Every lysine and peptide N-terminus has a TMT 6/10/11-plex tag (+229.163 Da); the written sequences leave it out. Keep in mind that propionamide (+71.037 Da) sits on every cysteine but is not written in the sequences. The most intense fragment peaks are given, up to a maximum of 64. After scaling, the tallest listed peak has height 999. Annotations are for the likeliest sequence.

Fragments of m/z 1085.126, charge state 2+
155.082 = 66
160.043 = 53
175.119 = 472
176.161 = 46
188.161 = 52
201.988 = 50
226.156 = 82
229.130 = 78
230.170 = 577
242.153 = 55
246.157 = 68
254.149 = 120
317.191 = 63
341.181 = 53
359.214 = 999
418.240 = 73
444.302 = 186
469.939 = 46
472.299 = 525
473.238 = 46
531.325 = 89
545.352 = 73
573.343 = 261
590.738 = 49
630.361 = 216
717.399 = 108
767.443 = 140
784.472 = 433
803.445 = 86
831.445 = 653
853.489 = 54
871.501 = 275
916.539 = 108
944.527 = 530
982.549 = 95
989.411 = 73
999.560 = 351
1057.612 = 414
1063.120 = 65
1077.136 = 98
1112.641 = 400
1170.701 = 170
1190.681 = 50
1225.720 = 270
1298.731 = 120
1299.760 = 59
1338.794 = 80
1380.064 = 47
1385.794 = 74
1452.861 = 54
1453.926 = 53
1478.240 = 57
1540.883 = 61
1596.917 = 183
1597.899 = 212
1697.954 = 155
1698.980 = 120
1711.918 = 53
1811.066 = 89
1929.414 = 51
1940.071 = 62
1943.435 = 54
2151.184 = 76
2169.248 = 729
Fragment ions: y1 +R = 175.119 | y2 +A = 246.157 | y3 +A = 317.191 | y4 +T = 418.240 | y5 +L = 531.325 | y8 +PGV = 784.472 | y9 +S = 871.501 | y10 +Q = 999.560 | y11 +L = 1112.641 | y12 +L = 1225.720 | y13 +L = 1338.794 | y14 +N = 1452.861 | y16 +GS = 1596.917 | y17 +T = 1697.954 | y18 +L = 1811.066 | b1 +E = 359.214 | b2 +L = 472.299 | b3 +T = 573.343 | b4 +G = 630.361 | b5 +S = 717.399 | b6 +N = 831.445 | b7 +L = 944.527 | b8 +L = 1057.612 | b9 +L = 1170.701 | b10 +Q = 1298.731 | b11 +S = 1385.794 | y2-NH3 = 229.130 | y8-NH3 = 767.443 | y9-H2O = 853.489 | y10-NH3 = 982.549 | a2 = 444.302 | a3 = 545.352 | a6 = 803.445 | precursor = 2169.248 | internal-PG = 155.082 | internal-LQ = 242.153 | internal-PGV = 254.149 | internal-SPGV = 341.181 | tag ion = 230.170
Best candidate: ELTGSNLLLQSPGVLTAAR
Reliability: almost certain, 99%
Modifications: only the fixed ones; Chemical formula: C92[13C]4H166N25[15N]O30; Theoretical neutral mass: 2168.2368 Da; Share of listed intensity explained: 85%; Bonds covered: 16 of 18; Protein: Protein EVI2A (Evi2a, P20934); Order not fixed by the main ion series: P12-V14

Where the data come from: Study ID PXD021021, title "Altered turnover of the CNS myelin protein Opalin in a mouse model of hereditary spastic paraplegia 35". Taxon: Mus musculus. Sample conditions: material: brain myelin; mixed conditions: wild type and FA2H knockout at 6, 13 and 17 months. The digestion used trypsin. MS instrument: LTQ Orbitrap Velos. Processing: isotope clusters collapsed and converted to charge 1; other peaks left as measured.